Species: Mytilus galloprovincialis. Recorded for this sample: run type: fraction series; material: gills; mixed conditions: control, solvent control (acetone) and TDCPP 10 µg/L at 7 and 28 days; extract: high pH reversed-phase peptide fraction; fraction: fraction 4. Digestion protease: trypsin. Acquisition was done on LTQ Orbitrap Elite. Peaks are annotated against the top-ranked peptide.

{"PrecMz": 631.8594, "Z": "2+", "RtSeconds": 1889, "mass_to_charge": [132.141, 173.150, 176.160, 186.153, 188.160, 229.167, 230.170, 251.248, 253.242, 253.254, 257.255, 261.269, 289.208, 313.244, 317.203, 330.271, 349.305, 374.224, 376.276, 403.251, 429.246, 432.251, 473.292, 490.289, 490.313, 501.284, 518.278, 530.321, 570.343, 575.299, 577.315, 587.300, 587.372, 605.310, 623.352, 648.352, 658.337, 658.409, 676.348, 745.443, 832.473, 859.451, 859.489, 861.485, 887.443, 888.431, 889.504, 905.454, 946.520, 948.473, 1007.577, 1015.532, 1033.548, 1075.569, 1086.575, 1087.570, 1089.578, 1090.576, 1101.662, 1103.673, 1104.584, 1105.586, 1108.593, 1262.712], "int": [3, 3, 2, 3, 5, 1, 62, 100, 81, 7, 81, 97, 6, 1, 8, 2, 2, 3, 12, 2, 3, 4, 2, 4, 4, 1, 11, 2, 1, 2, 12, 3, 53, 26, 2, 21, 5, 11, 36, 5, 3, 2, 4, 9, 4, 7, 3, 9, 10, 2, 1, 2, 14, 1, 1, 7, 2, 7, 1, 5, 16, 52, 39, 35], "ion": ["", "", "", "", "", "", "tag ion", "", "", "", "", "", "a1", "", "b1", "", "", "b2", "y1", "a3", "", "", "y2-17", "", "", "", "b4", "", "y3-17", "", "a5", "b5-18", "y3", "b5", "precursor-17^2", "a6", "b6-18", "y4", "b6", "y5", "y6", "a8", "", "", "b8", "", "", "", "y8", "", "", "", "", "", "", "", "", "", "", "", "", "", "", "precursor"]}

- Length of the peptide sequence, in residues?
  9 amino acid residues.

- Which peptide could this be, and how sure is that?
  (tmt)-SGGSSAPNK(tmt)
Assignment confidence: firm, 99%
Lower-ranked matches: nothing close